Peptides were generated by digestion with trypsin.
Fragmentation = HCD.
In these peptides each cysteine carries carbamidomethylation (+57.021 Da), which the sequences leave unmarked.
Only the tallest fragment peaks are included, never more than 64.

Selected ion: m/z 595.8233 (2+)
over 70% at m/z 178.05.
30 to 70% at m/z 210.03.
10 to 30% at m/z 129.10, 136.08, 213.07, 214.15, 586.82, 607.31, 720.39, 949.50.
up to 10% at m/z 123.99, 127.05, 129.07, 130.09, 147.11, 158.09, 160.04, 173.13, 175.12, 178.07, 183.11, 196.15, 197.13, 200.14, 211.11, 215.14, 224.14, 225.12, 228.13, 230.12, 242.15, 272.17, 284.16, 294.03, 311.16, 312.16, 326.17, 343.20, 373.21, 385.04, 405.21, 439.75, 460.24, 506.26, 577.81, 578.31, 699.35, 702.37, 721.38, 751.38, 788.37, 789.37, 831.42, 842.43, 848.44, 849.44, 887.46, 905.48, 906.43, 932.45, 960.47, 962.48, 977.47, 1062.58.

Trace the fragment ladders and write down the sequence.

The neutral mass is 1189.632 Da for the 2+ precursor at m/z 595.8233.

y-ion ladder, read starting at the C-terminus, from H2O plus a proton (19.018):
y1 175.12: +156.10 = R
y3 405.21: +230.09 = a gap that fits E + T, or M + V (order open)
y4 506.26: +101.05 = T
y5 607.31: +101.05 = T
y6 720.39: +113.08 = L/I
y7 848.44: +128.05 = Q
y8 949.50: +101.06 = T
y9 1062.58: +113.08 = L/I
Last y ion to whole peptide (MH+): 128.06 = Q

b series from the N-terminal end, starting value H+ (1.007):
b2 242.15: +241.14 = a gap that fits L/I + Q (order open)
b3 343.20: +101.05 = T

Putting the steps together: QLTQLTT[gap 230.09]R. This is not a full sequence. Mass does not tell L from I, so L stands for either.

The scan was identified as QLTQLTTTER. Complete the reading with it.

TE accounts for the 230.09 gap (calc. 230.090).
The peptide's calculated mass is 1189.630 Da.

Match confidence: 99%
Fragment annotation: 158.09: y1-NH3 | 175.12: y1 | 214.15: a2 | 224.14: b2-H2O | 225.12: b2-NH3 | 242.15: b2 | 326.17: b3-NH3 | 343.20: b3 | 405.21: y3 | 506.26: y4 | 586.82: p-H2O²⁺ | 607.31: y5 | 702.37: y6-H2O | 720.39: y6 | 831.42: y7-NH3 | 848.44: y7 | 949.50: y8 | 1062.58: y9